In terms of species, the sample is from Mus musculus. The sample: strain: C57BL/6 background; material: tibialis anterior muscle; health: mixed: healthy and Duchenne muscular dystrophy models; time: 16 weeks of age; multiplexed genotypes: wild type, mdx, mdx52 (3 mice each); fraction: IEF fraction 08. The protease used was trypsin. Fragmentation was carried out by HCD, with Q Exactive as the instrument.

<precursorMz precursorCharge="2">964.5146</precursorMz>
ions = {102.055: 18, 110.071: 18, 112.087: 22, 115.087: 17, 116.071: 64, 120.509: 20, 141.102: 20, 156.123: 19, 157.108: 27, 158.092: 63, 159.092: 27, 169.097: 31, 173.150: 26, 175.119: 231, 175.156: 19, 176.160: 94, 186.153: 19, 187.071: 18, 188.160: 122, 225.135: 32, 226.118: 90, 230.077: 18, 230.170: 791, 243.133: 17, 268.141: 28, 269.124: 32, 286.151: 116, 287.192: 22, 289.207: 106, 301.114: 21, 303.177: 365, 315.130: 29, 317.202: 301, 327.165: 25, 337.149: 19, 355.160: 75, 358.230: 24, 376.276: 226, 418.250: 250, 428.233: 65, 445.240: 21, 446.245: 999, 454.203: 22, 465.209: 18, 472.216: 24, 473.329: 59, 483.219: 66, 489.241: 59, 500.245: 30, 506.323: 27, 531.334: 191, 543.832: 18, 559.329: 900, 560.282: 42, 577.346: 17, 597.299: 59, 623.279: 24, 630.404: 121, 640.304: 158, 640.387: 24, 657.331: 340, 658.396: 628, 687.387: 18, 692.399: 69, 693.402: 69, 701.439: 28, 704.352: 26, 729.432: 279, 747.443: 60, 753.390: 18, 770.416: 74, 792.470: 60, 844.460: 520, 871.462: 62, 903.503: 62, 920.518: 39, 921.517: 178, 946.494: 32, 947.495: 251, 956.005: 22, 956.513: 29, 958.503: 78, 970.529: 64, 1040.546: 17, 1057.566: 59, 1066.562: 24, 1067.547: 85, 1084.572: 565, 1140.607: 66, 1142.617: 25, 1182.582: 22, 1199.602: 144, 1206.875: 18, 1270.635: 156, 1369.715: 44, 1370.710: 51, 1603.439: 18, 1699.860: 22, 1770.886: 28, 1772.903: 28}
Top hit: (tmt)-SELVAN(deam)NVTLPAGEQR 99%
Mods: a TMT 6/10/11-plex tag on the N-terminus and deamidation on N6
Molecular formula: C79[13C]4H139N22[15N]O29
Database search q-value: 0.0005
Order taken from the database: G13-E14
Peak assignments:
102.055 → immonium E
112.087 → immonium R-NH3
141.102 → internal PA-CO
157.108 → y1-H2O
158.092 → y1-NH3
169.097 → internal PA
175.119 → y1
187.071 → internal AN(deam)
226.118 → internal PAG
230.077 → internal N(deam)N
230.170 → intact tag
243.133 → internal EL
286.151 → y2-NH3
289.207 → a1
301.114 → internal AN(deam)N
303.177 → y2
315.130 → internal GEQ
317.202 → b1
355.160 → internal PAGE
418.250 → a2
428.233 → b2-H2O
446.245 → b2
472.216 → y4-NH3
483.219 → internal PAGEQ
489.241 → y4
531.334 → a3
559.329 → b3
560.282 → y5
630.404 → a4
640.304 → y6-NH3
640.387 → b4-H2O
657.331 → y6
658.396 → b4
701.439 → a5
729.432 → b5
753.390 → y7-NH3
770.416 → y7
844.460 → b6
871.462 → y8
956.005 → prec-NH3 2+
956.513 → prec-NH3 2+ isotope
958.503 → b7
970.529 → y9
1040.546 → b8-NH3
1057.566 → b8
1066.562 → y10-H2O
1067.547 → y10-NH3
1084.572 → y10
1140.607 → b9-H2O
1182.582 → y11-NH3
1199.602 → y11
1270.635 → y12
1369.715 → y13
1370.710 → y13 isotope